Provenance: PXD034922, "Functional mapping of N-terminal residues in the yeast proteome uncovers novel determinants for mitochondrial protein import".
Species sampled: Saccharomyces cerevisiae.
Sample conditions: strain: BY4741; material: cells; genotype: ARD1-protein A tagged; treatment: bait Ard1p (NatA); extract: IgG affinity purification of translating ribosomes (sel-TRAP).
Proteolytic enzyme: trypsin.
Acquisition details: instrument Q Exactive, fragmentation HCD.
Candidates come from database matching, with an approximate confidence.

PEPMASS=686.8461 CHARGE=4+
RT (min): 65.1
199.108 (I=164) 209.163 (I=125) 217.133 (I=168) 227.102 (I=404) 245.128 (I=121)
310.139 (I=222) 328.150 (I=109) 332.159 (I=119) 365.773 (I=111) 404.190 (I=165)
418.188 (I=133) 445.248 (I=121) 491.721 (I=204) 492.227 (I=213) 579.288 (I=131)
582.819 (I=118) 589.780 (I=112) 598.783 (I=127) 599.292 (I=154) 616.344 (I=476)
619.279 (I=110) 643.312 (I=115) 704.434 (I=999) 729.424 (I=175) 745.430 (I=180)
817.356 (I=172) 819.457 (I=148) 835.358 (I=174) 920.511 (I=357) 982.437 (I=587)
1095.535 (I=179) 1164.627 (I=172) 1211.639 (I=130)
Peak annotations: int TP = 199.108, int PF-28 = 217.133, int PE = 227.102, int PF = 245.128, b9^3 = 328.150, int PFS = 332.159, b8^2 = 418.188, b9^2 = 491.721, b9^2 isotope = 492.227, y10^2 = 582.819, b11-18^2 = 589.780, b11^2 = 598.783, y6 = 704.434, b8-18 = 817.356, y7 = 819.457, b8 = 835.358, y8 = 920.511, b9 = 982.437, b10 = 1095.535, y10 = 1164.627
Top hit: GHEHSSSIFITPETGPFTDPFSLIK
Chance of being right: 90%
Matched intensity: 68%
Precursor neutral mass: 2743.355 Da
Order not shown by the fragments: G1-I8, P12-G15, P16-F17, P20-K25